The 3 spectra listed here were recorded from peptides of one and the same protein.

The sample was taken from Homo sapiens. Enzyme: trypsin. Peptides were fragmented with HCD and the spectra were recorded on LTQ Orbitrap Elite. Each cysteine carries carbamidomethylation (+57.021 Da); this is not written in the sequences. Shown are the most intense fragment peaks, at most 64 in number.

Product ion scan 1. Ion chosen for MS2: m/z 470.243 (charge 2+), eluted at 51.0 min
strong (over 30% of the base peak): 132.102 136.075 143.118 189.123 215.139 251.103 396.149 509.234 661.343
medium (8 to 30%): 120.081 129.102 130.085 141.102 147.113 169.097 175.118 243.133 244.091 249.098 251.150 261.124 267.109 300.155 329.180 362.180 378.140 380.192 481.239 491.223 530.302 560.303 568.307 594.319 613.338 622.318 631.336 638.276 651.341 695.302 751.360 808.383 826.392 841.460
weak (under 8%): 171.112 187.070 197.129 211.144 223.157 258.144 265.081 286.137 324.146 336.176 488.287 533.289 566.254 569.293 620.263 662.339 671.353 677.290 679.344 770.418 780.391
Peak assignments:
- 132.102: y1 +I
- 189.123: y2 +G
- 568.307: y5 +HLE
- 826.392: y7 +EE
- 243.133: b2 +LE
- 509.234: b4 +EH
- 622.318: b5 +L
- 751.360: b6 +E
- 808.383: b7 +G
- 171.112: y2-18
- 300.155: y3-18
- 679.344: y6-18
- 491.223: b4-18
- 215.139: a2
- 481.239: a4
- 594.319: a5
- 780.391: a7
- 362.180: internal-EHL-18
- 378.140: internal-EEH-18
- 380.192: internal-EHL
- 396.149: internal-EEH
Peptide call: LEEHLEGI
Posterior probability: 99%

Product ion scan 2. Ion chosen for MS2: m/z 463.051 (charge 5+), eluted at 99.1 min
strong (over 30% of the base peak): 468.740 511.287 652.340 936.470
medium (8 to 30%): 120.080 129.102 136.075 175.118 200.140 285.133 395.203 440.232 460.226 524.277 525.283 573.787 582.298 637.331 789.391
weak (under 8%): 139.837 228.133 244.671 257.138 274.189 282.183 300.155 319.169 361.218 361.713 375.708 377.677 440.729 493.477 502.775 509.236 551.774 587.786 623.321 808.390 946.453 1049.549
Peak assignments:
- 175.118: y1 +R
- 274.189: y2 +V
- 361.218: y3 +S
- 524.277: y4 +Y
- 652.340: y5 +Q
- 789.391: y6 +H
- 395.203: y6^2+
- 582.298: y9^2+ +NIF
- 637.331: b5
- 319.169: b5^2+
- 375.708: b6^2+ +L
- 440.232: b7^2+ +E
- 936.470: b8 +G
- 468.740: b8^2+
- 1049.549: b9 +I
- 525.283: b9^2+
- 573.787: y9-17^2+
- 460.226: b8-17^2+
- 623.321: b11-17^2+
- 200.140: internal-NI-28
- 228.133: internal-NI
- 257.138: internal-FH-28
- 285.133: internal-FH
- 300.155: internal-LEG
- 509.236: internal-LEEH
- 120.080: immonium F
- 136.075: immonium Y
Peptide call: KLEEHLEGIVNIFHQYSVR
Posterior probability: 99%

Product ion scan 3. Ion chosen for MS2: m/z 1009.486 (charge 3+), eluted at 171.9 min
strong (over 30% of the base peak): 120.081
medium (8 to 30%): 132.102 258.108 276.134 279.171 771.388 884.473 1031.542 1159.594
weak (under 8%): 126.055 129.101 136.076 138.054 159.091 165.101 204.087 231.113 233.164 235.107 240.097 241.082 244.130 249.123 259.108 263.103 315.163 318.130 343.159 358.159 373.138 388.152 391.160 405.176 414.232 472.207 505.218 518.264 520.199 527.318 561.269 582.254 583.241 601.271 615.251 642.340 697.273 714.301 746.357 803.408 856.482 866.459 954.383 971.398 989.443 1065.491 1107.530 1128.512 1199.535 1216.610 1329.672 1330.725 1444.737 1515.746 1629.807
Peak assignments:
- 132.102: y1 +I
- 279.171: y2 +F
- 244.130: b2 +DK
- 315.163: b3 +A
- 414.232: b4 +V
- 527.318: b5 +I
- 642.340: b6 +D
- 771.388: b7 +E
- 884.473: b8 +I
- 1031.542: b9 +F
- 1159.594: b10 +Q
- 1216.610: b11 +G
- 1444.737: b13 +LD
- 1515.746: b14 +A
- 1629.807: b15 +N
- 1065.491: b19^2+
- 518.264: y4-18
- 866.459: b8-18
- 235.107: internal-DF-28
- 240.097: internal-EQ-18
- 258.108: internal-EQ
- 263.103: internal-DF
- 276.134: internal-FQ
- 343.159: internal-QVD
- 358.159: internal-IDE
- 391.160: internal-DFQ
- 405.176: internal-FQE
- 520.199: internal-DFQE
- 120.081: immonium F
Peptide call: DKAVIDEIFQGLDANQDEQVDFQEFI
Posterior probability: 99%

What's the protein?
Protein S100-A12 (S100A12, P80511).

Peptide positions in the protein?
KLEEHLEGIVNIFHQYSVR (3-21), LEEHLEGI (4-11), DKAVIDEIFQGLDANQDEQVDFQEFI (50-75).

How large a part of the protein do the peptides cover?
Sequence coverage is 49% (45 of 92 residues).